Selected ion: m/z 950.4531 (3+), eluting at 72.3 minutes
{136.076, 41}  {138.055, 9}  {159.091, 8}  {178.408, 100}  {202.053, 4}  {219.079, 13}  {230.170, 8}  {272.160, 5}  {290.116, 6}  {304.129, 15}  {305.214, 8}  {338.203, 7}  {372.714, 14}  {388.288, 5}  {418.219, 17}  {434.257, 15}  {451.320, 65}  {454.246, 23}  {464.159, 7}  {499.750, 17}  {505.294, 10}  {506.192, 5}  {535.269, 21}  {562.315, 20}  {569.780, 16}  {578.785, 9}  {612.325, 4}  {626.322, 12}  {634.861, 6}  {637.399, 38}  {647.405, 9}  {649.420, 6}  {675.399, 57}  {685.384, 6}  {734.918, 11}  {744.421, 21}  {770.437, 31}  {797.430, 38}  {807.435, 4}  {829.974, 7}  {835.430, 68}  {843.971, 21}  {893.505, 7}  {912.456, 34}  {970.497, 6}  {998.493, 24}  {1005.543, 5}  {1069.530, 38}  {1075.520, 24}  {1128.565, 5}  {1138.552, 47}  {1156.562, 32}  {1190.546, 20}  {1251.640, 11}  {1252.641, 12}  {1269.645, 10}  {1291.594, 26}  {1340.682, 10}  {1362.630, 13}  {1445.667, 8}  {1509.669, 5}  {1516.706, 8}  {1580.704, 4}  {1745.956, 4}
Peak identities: y1 451.32 | y2 637.40 | y3 797.43 | y4 912.46 | y5 1075.52 | y6 1190.55 | y7 1291.59 | y8 1362.63 | y9 1509.67 | y10 1580.70 | b1 434.26 | b2 505.29 | b3 562.32 | b4 675.40 | b5 835.43 | b6 998.49 | b7 1069.53 | b8 1156.56 | b9 1269.65 | b10 1340.68 | y9-CH4SO 1445.67 | y10-CH4SO 1516.71 | b8-H2O 1138.55 | b9-H2O 1251.64 | a4 647.41 | a5 807.44 | a6 970.50 | a8 1128.57 | internal-AM[Oxidation] 219.08 | internal-ASI 272.16 | internal-AM[Oxidation]A 290.12 | Imm-Y 136.08 | Imm-W 159.09 | whole tag 305.21 | b9-H2O M+1 1252.64
What it could be:
1) [TMTpro]-EAGIC[Carbamidomethyl]YASIAM[Oxidation]ATDYDC[Carbamidomethyl]WK[TMTpro] [very high, 99%]
Modified residues: a TMTpro tag on the N-terminus, carbamidomethylation on C5, oxidation on M11, carbamidomethylation on C17 and a TMTpro tag on K19
Elemental formula: C112[13C]14H191N25[15N]4O39S3
Calculated monoisotopic mass: 2848.3367 Da
Mass error: +0.3 ppm
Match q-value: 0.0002
Residues whose order the peaks leave open: none

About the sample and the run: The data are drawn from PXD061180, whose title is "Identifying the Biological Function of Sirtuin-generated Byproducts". Sample from Homo sapiens. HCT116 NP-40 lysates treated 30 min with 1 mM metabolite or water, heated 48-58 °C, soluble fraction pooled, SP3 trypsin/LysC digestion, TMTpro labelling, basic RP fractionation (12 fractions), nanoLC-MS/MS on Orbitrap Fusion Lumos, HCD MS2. Recorded for this sample: strain: HCT116; material: cell lysate; extract: soluble fraction after 48-58 °C heat gradient; multiplexed treatments: water control, O-acetyl-ADP-ribose, ADP-ribose, nicotinamide, NAD, AMP (1 mM each). Protein cleavage by trypsin. The peptide ions were fragmented by HCD; the mass spectrometer was Orbitrap Fusion Lumos.